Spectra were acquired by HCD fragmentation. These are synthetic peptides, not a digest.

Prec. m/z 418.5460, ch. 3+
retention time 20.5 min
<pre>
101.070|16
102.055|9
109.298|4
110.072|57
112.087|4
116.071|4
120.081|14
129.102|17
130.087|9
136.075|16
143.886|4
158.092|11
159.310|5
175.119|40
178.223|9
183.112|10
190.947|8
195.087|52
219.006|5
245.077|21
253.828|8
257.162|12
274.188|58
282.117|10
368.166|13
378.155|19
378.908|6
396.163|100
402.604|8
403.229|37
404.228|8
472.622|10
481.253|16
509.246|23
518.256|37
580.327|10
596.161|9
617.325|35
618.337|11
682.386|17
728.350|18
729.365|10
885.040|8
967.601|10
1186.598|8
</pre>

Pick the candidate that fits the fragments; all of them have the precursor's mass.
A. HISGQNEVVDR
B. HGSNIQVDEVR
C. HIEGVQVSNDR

B = HGSNIQVDEVR.

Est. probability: 0.99
Fragment assignments: 101.070 immonium Q | 102.055 immonium E | 110.072 immonium H | 112.087 immonium R-NH3 | 158.092 y1-NH3 | 175.119 y1 | 195.087 b2 | 245.077 internal DE | 257.162 y2-NH3 | 274.188 y2 | 282.117 b3 | 368.166 a4 | 378.155 b4-H2O | 396.163 b4 | 403.229 y3 | 481.253 a5 | 509.246 b5 | 518.256 y4 | 617.325 y5 | 728.350 y6-NH3